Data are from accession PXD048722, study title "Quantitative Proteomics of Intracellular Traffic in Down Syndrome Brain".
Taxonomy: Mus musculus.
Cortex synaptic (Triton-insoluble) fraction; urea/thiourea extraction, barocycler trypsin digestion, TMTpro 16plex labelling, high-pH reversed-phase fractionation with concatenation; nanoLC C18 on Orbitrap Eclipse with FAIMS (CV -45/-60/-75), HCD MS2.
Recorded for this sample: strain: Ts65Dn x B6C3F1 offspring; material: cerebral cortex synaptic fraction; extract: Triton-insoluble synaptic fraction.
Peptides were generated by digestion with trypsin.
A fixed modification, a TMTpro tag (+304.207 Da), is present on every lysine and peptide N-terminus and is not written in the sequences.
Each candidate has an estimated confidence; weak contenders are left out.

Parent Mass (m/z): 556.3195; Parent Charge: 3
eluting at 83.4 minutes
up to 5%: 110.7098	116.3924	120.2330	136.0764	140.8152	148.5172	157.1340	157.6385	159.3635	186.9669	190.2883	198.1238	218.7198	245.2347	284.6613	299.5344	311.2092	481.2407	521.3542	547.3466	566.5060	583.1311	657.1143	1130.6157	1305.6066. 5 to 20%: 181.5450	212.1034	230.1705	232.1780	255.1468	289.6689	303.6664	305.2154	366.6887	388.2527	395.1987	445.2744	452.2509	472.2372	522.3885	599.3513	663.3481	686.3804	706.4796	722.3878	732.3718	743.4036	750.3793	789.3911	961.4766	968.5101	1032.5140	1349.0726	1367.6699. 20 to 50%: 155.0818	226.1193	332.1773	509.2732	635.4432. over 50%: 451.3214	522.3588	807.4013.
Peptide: M(ox)GPGSGPGALAK (prob. 0.99)
PTMs: oxidation on M1 | Elemental formula: C60[13C]14H125N15[15N]4O21S | Calculated mass: 1665.9369 Da | Bond coverage: 9 of 11 | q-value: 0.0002 | Species: Mus musculus | Measured neutral mass: 1665.937 Da | Residues whose order the peaks leave open: P3-G4, P7-G8
Peak identities: 451.3214 [y1], 522.3588 [y2], 635.4432 [y3], 706.4796 [y4], 452.2509 [b1], 509.2732 [b2], 663.3481 [b4], 750.3793 [b5], 807.4013 [b6], 961.4766 [b8], 1032.5140 [b9], 599.3513 [y11-18(2+)], 445.2744 [b2-64], 686.3804 [b5-64], 732.3718 [b5-18], 743.4036 [b6-64], 789.3911 [b6-18], 968.5101 [b9-64], 722.3878 [a5], 155.0818 [GP internal], 212.1034 [GPG internal], 226.1193 [PGA internal], 305.2154 [whole tag]